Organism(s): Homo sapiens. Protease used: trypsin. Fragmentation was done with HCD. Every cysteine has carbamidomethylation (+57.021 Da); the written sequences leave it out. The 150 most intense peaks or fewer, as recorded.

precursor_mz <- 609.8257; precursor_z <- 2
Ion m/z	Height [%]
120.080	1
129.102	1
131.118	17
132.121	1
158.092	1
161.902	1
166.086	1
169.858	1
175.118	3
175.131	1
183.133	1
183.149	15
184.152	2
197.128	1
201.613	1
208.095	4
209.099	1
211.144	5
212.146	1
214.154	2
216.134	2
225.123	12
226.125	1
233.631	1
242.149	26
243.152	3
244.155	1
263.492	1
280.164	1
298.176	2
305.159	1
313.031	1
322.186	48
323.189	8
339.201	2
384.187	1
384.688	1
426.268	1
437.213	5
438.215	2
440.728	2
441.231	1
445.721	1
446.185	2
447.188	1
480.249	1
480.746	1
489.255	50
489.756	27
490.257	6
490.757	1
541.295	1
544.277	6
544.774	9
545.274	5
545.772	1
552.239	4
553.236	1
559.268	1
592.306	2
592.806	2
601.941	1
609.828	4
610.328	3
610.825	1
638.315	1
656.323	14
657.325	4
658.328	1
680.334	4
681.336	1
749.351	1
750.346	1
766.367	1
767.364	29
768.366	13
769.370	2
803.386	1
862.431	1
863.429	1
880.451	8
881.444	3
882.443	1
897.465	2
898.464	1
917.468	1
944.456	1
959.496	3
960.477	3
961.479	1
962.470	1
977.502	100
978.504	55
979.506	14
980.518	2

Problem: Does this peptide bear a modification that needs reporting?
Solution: Negative.

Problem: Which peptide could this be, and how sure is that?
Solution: IQPISKDDFR
Confidence in the match: 0.99
Next best: nothing close

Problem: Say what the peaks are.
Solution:
mz,ion
175.118,y(1)
322.186,y(2)
437.213,y(3)
552.239,y(4)
680.334,y(5)
767.364,y(6)
384.187,y(6) 2+
880.451,y(7)
440.728,y(7) 2+
977.502,y(8)
489.255,y(8) 2+
242.149,b(2)
339.201,b(3)
897.465,b(8)
158.092,y(1)-NH3
305.159,y(2)-NH3
749.351,y(6)-H2O
862.431,y(7)-H2O
959.496,y(8)-H2O
960.477,y(8)-NH3
480.249,y(8)-H2O 2+
480.746,y(8)-NH3 2+
544.277,y(9)-H2O 2+
544.774,y(9)-NH3 2+
225.123,b(2)-NH3
214.154,a(2)
609.828,prec 2+
183.149,PI-CO internal
211.144,PI internal
216.134,SK internal
280.164,PIS-H2O internal
298.176,PIS internal
426.268,PISK internal
446.185,SKDD internal
541.295,PISKD internal
656.323,PISKDD internal
120.080,F immonium
184.152,PI-CO internal isotope
212.146,PI internal isotope
226.125,b(2)-NH3 isotope
243.152,b(2) isotope
244.155,b(2) 2nd isotope
323.189,y(2) isotope
384.688,y(6) 2+ isotope
438.215,y(3) isotope
441.231,y(7) 2+ isotope
447.188,SKDD internal isotope
489.756,y(8) 2+ isotope
490.257,y(8) 2+ 2nd isotope
490.757,y(8) 2+ 3rd isotope
545.274,y(9)-NH3 2+ isotope
545.772,y(9)-NH3 2+ 2nd isotope
610.328,prec 2+ isotope
610.825,prec 2+ 2nd isotope
657.325,PISKDD internal isotope
658.328,PISKDD internal 2nd isotope
681.336,y(5) isotope
768.366,y(6) isotope
769.370,y(6) 2nd isotope
863.429,y(7)-H2O isotope
898.464,b(8) isotope
961.479,y(8)-NH3 isotope
978.504,y(8) isotope
979.506,y(8) 2nd isotope
980.518,y(8) 3rd isotope